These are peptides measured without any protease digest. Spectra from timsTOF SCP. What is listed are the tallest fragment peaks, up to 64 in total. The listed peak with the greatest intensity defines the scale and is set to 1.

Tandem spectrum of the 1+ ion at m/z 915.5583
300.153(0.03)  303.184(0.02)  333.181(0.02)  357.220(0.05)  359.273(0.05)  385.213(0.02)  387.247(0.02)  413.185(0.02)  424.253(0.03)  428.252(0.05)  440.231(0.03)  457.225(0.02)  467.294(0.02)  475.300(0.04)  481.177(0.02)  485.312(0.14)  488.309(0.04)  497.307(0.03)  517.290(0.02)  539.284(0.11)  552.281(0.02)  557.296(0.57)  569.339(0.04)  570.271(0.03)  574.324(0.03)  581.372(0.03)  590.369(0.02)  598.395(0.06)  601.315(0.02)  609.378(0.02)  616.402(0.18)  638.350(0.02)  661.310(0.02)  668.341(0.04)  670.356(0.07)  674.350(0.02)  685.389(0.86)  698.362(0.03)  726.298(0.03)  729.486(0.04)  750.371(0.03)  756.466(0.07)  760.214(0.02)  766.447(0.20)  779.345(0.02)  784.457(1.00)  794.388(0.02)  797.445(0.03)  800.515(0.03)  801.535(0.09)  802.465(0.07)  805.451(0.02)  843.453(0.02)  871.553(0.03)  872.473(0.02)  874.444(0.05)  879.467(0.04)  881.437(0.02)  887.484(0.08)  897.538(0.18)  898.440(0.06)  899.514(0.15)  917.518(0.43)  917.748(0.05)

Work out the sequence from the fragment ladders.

At charge 1+, a precursor m/z of 915.5583 gives a neutral mass of 914.551 Da.

The y ladder begins at 19.018 (water plus a proton) and is read from the C-terminus:
y 488.309: +469.291 = a gap of unknown composition
y 616.402: +128.093 = K
y 729.486: +113.084 = L/I
y 800.515: +71.029 = A
Subtracting the last y ion from MH+: 115.04 = D

Take a proton (1.007) as the start and read the b series from the N-terminus:
b 300.153: +299.146 = a mass that would fit L/I + W
b 428.252: +128.099 = K
b 557.296: +129.044 = E
b 685.389: +128.093 = K
b 784.457: +99.068 = V
Step from the last b ion to MH+ less water: 113.09 = L/I

The spectrum matches DALKEKVI, whose calculated mass is 914.544 Da. The steps do not tell L from I, so the letters chosen there are not shown by the ladders.

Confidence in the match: very strong
Explained peaks: b3 = 300.153, b4 = 428.252, internal KEKV = 485.312, y4 = 488.309, b5-H2O = 539.284, b5 = 557.296, y5-H2O = 598.395, y5 = 616.402, b6 = 685.389, y6 = 729.486, a7 = 756.466, b7-H2O = 766.447, b7 = 784.457, y7 = 800.515, parent-H2O = 897.538